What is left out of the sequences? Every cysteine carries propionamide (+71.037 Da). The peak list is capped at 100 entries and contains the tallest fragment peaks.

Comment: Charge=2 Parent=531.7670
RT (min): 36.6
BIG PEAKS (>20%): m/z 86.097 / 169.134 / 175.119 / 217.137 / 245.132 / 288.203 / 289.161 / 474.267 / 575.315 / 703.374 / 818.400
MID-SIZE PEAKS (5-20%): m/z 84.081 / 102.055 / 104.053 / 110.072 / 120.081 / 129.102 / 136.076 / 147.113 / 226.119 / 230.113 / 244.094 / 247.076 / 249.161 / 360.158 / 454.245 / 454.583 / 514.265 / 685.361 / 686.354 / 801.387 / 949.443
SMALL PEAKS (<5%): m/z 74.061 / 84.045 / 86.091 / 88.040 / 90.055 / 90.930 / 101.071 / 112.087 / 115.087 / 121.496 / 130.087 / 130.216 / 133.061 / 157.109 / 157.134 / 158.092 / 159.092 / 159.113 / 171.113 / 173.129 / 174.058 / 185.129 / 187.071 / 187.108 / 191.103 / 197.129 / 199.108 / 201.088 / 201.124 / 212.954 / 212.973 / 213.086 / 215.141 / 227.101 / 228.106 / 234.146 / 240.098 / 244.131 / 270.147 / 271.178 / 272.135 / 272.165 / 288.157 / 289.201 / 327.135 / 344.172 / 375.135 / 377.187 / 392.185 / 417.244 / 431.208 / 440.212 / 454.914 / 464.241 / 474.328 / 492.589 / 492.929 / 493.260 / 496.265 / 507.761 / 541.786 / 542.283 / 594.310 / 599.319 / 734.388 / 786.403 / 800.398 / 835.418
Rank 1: LMDQTGEIR (0.50); LMDQTGELR (0.50)
The I/L forms fit the peaks equally well.
Neutral mass: 1061.519 Da
Annotated peaks for the first candidate: 217.14 [a2], 818.40 [y7], 86.10 [immonium L/I], 575.32 [y5], 175.12 [y1], 703.37 [y6], 245.13 [b2], 474.27 [y4], 288.20 [y2], 949.44 [y8], 104.05 [immonium M], 360.16 [b3], 230.11 [internal QT], 247.08 [internal MD], 244.09 [internal DQ], 102.06 [immonium E], 685.36 [y6-H2O], 84.05 [immonium E-H2O], 288.16 [y5++], 101.07 [immonium Q], 74.06 [immonium T], 88.04 [immonium D], 375.14 [internal MDQ], 112.09 [immonium R-NH3], 158.09 [y1-NH3], 271.18 [y2-NH3], 417.24 [y3], 157.11 [y1-H2O], 187.07 [internal GE]

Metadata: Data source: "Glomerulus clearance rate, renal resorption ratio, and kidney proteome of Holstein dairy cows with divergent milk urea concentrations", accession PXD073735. Biological source: Bos taurus. Conditions of this sample: strain: German Holstein; material: kidney cortex and medulla; medium: total mixed ration, 15% crude protein. The digestion used trypsin. MS used: Q Exactive HF.